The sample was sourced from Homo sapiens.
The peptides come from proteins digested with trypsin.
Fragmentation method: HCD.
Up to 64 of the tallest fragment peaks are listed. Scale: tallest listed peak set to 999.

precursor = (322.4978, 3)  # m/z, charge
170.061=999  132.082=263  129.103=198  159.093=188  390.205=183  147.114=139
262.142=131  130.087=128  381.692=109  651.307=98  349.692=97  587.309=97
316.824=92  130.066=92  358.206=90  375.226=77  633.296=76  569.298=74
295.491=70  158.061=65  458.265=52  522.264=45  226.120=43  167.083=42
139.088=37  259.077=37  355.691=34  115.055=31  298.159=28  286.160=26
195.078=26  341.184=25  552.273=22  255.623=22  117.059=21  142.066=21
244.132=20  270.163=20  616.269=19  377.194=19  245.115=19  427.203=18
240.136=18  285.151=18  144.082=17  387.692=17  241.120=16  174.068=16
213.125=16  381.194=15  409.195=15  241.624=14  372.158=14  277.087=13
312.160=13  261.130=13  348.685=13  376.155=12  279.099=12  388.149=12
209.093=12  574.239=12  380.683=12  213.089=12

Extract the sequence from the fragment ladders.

Precursor record: m/z 322.4978 | charge 3+ | neutral mass 964.472 Da.

y ions read from the C-terminal end; the starting point is water plus a proton (19.018):
y1 147.114: +128.096 = K
y2 262.142: +115.028 = D
y3 375.226: +113.084 = L/I
y4 522.264: +147.038 = M(+15.99)
y5 651.307: +129.043 = E
Gap from the last y ion to MH+: 314.17 = possibly K + W

Putting the steps together: (314.17 Da)EM[Oxidation]LDK. This is not a full sequence. Leu and Ile weigh the same, so both are written L.

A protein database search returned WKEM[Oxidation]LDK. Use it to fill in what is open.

The gap of 314.17 is WK, calculated 314.174.
Calculated mass 964.469 Da; observed 964.472 Da.

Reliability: 0.99
Annotation: 129.10 = y1-H2O; 159.09 = immonium W; 390.21 = y6(2+); 147.11 = y1; 262.14 = y2; 130.09 = y1-NH3; 381.69 = y6-NH3(2+); 651.31 = y5; 587.31 = y5-CH4SO; 316.82 = precursor-NH3(3+); 358.21 = y6-CH4SO(2+); 375.23 = y3; 633.30 = y5-H2O; 458.27 = y4-CH4SO; 522.26 = y4; 298.16 = b2-NH3; 244.13 = y2-H2O; 245.12 = y2-NH3; 427.20 = b3-NH3; 376.16 = int. M[Oxidation]LD; 574.24 = b4-NH3